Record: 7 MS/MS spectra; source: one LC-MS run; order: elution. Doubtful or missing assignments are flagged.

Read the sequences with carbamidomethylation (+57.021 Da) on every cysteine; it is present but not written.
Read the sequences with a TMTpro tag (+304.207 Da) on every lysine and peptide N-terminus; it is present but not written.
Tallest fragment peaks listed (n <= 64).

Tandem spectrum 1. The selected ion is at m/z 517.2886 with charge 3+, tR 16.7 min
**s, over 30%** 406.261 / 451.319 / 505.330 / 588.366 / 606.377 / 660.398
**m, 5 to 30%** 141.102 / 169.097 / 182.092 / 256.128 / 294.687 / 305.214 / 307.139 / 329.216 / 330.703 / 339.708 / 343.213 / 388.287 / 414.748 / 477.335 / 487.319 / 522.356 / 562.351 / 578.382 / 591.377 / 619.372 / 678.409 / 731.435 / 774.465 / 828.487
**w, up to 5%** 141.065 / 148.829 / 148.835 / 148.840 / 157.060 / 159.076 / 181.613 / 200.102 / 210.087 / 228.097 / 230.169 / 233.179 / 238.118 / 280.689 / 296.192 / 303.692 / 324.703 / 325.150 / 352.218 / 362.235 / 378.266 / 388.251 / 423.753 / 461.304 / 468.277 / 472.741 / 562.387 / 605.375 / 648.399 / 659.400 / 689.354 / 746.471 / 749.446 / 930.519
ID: TVTPASS[Phospho]AK, 99%
Monoisotopic mass: 1548.8410 Da; Precursor mass error: +1.9 ppm; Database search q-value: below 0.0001
Fragment matches: 451.319 -> y1 | 522.356 -> y2 | 689.354 -> y3 | 472.741 -> y6++ | 406.261 -> b1 | 505.330 -> b2 | 606.377 -> b3 | 774.465 -> b5 | 591.377 -> y3-H3PO4 | 296.192 -> y3-H3PO4++ | 678.409 -> y4-H3PO4 | 339.708 -> y4-H3PO4++ | 749.446 -> y5-H3PO4 | 423.753 -> y6-H3PO4++ | 487.319 -> b2-H2O | 588.366 -> b3-H2O | 930.519 -> b7-H3PO4 | 378.266 -> a1 | 477.335 -> a2 | 578.382 -> a3 | 746.471 -> a5 | 141.065 -> int(AS-H2O) | 141.102 -> int(PA-CO) | 159.076 -> int(AS) | 169.097 -> int(PA) | 238.118 -> int(PAS-H2O) | 256.128 -> int(PAS) | 305.214 -> intact tag

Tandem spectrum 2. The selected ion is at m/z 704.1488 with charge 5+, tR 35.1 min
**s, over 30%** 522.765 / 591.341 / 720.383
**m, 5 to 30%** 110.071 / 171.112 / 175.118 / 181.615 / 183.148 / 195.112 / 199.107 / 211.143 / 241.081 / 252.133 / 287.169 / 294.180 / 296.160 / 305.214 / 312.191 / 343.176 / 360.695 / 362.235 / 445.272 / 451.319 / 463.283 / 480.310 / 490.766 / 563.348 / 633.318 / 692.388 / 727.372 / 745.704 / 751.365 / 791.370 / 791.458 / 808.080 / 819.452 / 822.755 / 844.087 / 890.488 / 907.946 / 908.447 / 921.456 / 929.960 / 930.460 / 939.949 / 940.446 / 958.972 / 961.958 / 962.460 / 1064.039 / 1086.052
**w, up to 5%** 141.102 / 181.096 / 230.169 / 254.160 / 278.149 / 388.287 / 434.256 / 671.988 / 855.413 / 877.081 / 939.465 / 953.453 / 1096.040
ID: GTQEVAPPTPLTPTSHTANTS[Phospho]PRPVSGM[Oxidation]ER, 50%; GTQEVAPPTPLTPTS[Phospho]HTANTSPRPVSGM[Oxidation]ER, 15%; GTQEVAPPTPLTPT[Phospho]SHTANTSPRPVSGM[Oxidation]ER, 5%; GTQEVAPPT[Phospho]PLTPTSHTANTSPRPVSGM[Oxidation]ER, 5%; something else, 25%
Too few site-determining ions to place the modification firmly.
Fragment matches, assuming the first: 175.118 -> y1 | 791.370 -> y7 | 522.765 -> y9++ | 362.235 -> b1 | 463.283 -> b2 | 591.341 -> b3 | 720.383 -> b4 | 819.452 -> b5 | 890.488 -> b6 | 727.372 -> y7-CH4SO | 490.766 -> y9-CH4SO++ | 961.958 -> y18-H3PO4++ | 445.272 -> b2-H2O | 563.348 -> a3 | 692.388 -> a4 | 791.458 -> a5 | 171.112 -> int(VA) | 181.096 -> int(PT-H2O) | 183.148 -> int(PL-CO) | 195.112 -> int(PP) | 199.107 -> int(PT) | 211.143 -> int(PL) | 254.160 -> int(PR) | 278.149 -> int(PPT-H2O) | 294.180 -> int(TPL-H2O) | 296.160 -> int(PPT) | 312.191 -> int(TPL) | 110.071 -> immonium H | 305.214 -> intact tag | 962.460 -> y18-H3PO4++ iso1

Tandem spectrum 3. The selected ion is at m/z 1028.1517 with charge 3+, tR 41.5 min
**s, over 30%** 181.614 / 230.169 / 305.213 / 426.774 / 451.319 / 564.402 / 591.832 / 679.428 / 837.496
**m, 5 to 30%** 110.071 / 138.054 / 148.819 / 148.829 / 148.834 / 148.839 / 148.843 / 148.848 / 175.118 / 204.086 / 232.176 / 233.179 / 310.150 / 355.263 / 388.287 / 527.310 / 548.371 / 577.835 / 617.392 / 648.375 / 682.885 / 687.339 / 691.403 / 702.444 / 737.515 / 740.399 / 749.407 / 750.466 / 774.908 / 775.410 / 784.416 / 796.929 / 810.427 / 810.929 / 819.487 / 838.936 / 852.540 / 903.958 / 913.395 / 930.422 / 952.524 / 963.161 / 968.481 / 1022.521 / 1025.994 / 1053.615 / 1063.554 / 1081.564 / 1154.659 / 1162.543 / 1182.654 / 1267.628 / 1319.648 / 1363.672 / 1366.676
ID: KDSNELS[Phospho]DS[Phospho]AGEEDSADLK, 99%
Monoisotopic mass: 3081.4250 Da; Precursor mass error: +2.7 ppm; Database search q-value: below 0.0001
Fragment matches: 451.319 -> y1 | 564.402 -> y2 | 679.428 -> y3 | 750.466 -> y4 | 837.496 -> y5 | 952.524 -> y6 | 1081.564 -> y7 | 1267.628 -> y9 | 737.515 -> b1 | 852.540 -> b2 | 426.774 -> b2++ | 1053.615 -> b4 | 527.310 -> b4++ | 1182.654 -> b5 | 591.832 -> b5++ | 648.375 -> b6++ | 819.487 -> y5-H2O | 1063.554 -> y7-H2O | 682.885 -> b7-H3PO4++ | 740.399 -> b8-H3PO4++ | 1154.659 -> a5 | 305.213 -> intact tag

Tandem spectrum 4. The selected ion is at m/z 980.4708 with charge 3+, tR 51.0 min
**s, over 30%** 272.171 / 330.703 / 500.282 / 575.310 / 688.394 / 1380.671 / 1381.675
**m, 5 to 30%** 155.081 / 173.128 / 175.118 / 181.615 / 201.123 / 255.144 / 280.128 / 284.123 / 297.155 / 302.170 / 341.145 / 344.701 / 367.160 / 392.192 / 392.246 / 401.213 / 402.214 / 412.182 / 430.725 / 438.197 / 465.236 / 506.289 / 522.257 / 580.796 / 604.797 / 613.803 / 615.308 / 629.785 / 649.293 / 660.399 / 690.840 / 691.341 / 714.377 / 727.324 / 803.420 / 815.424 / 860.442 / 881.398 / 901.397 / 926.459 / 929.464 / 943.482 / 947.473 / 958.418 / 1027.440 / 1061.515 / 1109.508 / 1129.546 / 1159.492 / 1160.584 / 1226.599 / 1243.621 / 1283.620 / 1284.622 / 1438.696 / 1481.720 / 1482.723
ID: SNS[Phospho]IDGSNVTVTPGPGEQTVDVEPR, 99%
Monoisotopic mass: 2938.3882 Da; Precursor mass error: +0.8 ppm; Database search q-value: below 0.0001
Fragment matches: 175.118 -> y1 | 272.171 -> y2 | 401.213 -> y3 | 500.282 -> y4 | 615.308 -> y5 | 714.377 -> y6 | 815.424 -> y7 | 943.482 -> y8 | 1129.546 -> y10 | 1226.599 -> y11 | 613.803 -> y11++ | 1283.620 -> y12 | 1380.671 -> y13 | 690.840 -> y13++ | 1481.720 -> y14 | 392.246 -> b1 | 506.289 -> b2 | 901.397 -> b5 | 958.418 -> b6 | 1159.492 -> b8 | 255.144 -> y2-NH3 | 926.459 -> y8-NH3 | 604.797 -> y11-H2O++ | 575.310 -> b3-H3PO4 | 688.394 -> b4-H3PO4 | 803.420 -> b5-H3PO4 | 860.442 -> b6-H3PO4 | 947.473 -> b7-H3PO4 | 1027.440 -> b7-H2O | 1061.515 -> b8-H3PO4 | 1160.584 -> b9-H3PO4 | 155.081 -> int(PG) | 173.128 -> int(VT-CO) | 201.123 -> int(VT) | 284.123 -> int(PGE) | 302.170 -> int(TVT) | 341.145 -> int(GPGE) | 412.182 -> int(PGEQ) | 438.197 -> int(PGPGE) | 691.341 -> y13++ iso1 | 1284.622 -> y12 iso1 | 1381.675 -> y13 iso1 | 1482.723 -> y14 iso1

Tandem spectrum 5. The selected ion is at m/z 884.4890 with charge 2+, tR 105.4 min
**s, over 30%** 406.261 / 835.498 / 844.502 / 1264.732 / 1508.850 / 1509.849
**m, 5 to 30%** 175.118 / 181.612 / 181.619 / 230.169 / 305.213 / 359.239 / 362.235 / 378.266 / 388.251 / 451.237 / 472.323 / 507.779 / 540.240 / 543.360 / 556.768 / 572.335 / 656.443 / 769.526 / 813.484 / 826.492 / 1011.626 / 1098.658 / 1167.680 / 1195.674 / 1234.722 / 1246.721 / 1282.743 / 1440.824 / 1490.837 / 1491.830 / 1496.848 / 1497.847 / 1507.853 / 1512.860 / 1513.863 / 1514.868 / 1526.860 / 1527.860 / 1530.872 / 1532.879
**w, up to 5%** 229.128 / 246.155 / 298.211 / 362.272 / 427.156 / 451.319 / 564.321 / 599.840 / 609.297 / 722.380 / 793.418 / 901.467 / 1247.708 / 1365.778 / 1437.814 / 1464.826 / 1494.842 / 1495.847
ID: TPS[Phospho]SQNLLALLAR, 95%
Monoisotopic mass: 1766.9616 Da; Precursor mass error: +1.0 ppm
Fragment matches: 175.118 -> y1 | 246.155 -> y2 | 359.239 -> y3 | 472.323 -> y4 | 543.360 -> y5 | 656.443 -> y6 | 769.526 -> y7 | 1011.626 -> y9 | 1098.658 -> y10 | 406.261 -> b1 | 229.128 -> y2-NH3 | 1167.680 -> y11-H3PO4 | 1264.732 -> y12-H3PO4 | 572.335 -> b3-H3PO4 | 901.467 -> b6-H3PO4 | 378.266 -> a1 | 835.498 -> p-H3PO4++ | 298.211 -> int(LLA) | 305.213 -> intact tag

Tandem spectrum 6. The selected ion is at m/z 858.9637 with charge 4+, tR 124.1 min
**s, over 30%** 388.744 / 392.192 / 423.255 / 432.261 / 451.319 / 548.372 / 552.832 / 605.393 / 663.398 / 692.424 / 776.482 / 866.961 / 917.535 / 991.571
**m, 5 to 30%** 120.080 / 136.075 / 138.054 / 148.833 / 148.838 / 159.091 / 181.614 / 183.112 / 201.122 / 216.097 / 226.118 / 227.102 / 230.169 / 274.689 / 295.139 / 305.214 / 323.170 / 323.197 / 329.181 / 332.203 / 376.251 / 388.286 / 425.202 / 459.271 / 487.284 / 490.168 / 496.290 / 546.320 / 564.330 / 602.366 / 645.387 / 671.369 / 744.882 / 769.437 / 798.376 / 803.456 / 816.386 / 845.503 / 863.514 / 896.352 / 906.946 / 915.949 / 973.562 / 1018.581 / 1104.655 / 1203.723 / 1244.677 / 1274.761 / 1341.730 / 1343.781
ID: ASTVLSQIVASIQPPQS[Phospho]PPETPQSGPK, 95%
Monoisotopic mass: 3431.8198 Da; Precursor mass error: +1.7 ppm; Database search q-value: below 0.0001
Fragment matches: 451.319 -> y1 | 548.372 -> y2 | 274.689 -> y2++ | 605.393 -> y3 | 692.424 -> y4 | 917.535 -> y6 | 459.271 -> y6++ | 1018.581 -> y7 | 1244.677 -> y9 | 1341.730 -> y10 | 671.369 -> y10++ | 915.949 -> y14++ | 376.251 -> b1 | 564.330 -> b3 | 663.398 -> b4 | 776.482 -> b5 | 863.514 -> b6 | 991.571 -> b7 | 1104.655 -> b8 | 1203.723 -> b9 | 1274.761 -> b10 | 803.456 -> y5-NH3 | 866.961 -> y14-H3PO4++ | 906.946 -> y14-H2O++ | 546.320 -> b3-H2O | 645.387 -> b4-H2O | 845.503 -> b6-H2O | 973.562 -> b7-H2O | 1343.781 -> b11-H2O | 183.112 -> int(TV-H2O) | 201.122 -> int(TV) | 216.097 -> int(SQ) | 226.118 -> int(QP) | 227.102 -> int(PE) | 323.170 -> int(QPP) | 329.181 -> int(LSQ) | 425.202 -> int(PPET) | 490.168 -> int(PPQS[Phospho]) | 305.214 -> intact tag

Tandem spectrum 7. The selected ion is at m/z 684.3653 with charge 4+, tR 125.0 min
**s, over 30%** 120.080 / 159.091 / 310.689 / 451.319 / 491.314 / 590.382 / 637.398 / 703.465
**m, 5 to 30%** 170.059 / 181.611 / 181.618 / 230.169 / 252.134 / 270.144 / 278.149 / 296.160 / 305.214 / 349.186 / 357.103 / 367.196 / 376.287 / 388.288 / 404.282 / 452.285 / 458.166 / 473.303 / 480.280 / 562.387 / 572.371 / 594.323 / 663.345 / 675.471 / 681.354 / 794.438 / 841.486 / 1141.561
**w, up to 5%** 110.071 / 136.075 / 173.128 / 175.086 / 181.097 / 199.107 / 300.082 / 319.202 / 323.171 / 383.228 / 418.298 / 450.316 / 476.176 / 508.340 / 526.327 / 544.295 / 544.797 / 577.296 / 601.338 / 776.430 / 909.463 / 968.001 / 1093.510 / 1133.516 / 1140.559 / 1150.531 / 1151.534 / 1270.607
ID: VSVIPPT[Phospho]ALNSIDSDGFWK, 65%; VSVIPPTALNSIDS[Phospho]DGFWK, 15%; VSVIPPTALNS[Phospho]IDSDGFWK, 5%
Too few site-determining ions to place the modification firmly.
Fragment matches, assuming the first: 451.319 -> y1 | 637.398 -> y2 | 319.202 -> y2++ | 841.486 -> y4 | 404.282 -> b1 | 491.314 -> b2 | 590.382 -> b3 | 703.465 -> b4 | 310.689 -> y2-NH3++ | 1140.559 -> y7-H2O | 473.303 -> b2-H2O | 572.371 -> b3-H2O | 376.287 -> a1 | 562.387 -> a3 | 675.471 -> a4 | 120.080 -> immonium F | 159.091 -> immonium W | 305.214 -> intact tag | 1141.561 -> y7-H2O iso1

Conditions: Sample from Homo sapiens. Urea lysis, reduction/alkylation, LysC/trypsin digestion, TMT16 labelling, pooling, Fe-NTA phosphopeptide enrichment, StageTip desalting; hrMS2 on Orbitrap Eclipse (flow-through fractionated by basic reverse phase for RTS-SPS-MS3). Sample conditions: strain: RPE1; material: cells; tmt mix: wild type and Cdh1 mutant, barasertib and untreated. Proteins were digested with trypsin. Spectra were recorded on Orbitrap Eclipse using HCD fragmentation.